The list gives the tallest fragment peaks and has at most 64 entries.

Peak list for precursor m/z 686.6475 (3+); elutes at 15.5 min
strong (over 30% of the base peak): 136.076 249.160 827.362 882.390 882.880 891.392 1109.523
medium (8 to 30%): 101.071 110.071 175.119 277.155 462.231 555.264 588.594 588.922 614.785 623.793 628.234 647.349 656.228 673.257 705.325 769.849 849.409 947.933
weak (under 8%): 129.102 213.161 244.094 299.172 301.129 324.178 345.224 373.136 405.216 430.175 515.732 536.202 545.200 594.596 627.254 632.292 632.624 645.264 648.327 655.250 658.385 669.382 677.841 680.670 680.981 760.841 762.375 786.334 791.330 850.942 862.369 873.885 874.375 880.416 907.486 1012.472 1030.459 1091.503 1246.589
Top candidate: YIQDEYHPYSDGKSAER
Confidence: 0.99
Modifications: none | Elemental formula: C90H128N24O32 | Monoisotopic mass: 2056.9126 Da | Mass error: +3.9 ppm | Matched intensity: 81% | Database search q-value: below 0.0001 | Protein match: Glycosyl transferase family 2 (Celly_0082, F0RFH5) | Species: Cellulophaga lytica
Annotation: 175.119: y1, 462.231: y4, 647.349: y6, 324.178: y6^2, 762.375: y7, 849.409: y8, 1012.472: y9, 1109.523: y10, 555.264: y10^2, 1246.589: y11, 623.793: y11^2, 705.325: y12^2, 769.849: y13^2, 827.362: y14^2, 891.392: y15^2, 594.596: y15^3, 947.933: y16^2, 632.292: y16^3, 277.155: b2, 405.216: b3, 614.785: y11-H2O^2, 760.841: y13-H2O^2, 882.390: y15-H2O^2, 882.880: y15-NH3^2, 249.160: a2, 244.094: internal QD, 301.129: internal YH, 373.136: internal QDE, 430.175: internal EYH, 536.202: internal QDEY, 545.200: internal DEYH, 101.071: imm Q, 110.071: imm H, 136.076: imm Y, 632.624: y16^3 isotope

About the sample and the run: The study covers Cellulophaga lytica and Pseudosulfitobacter pseudonitzschiae. The sample: material: cells from agar colonies; medium: RMAR agar (1.2% agar). Digestion of the proteins employed trypsin. Mass spectrometer Orbitrap Exploris 480, fragmentation HCD.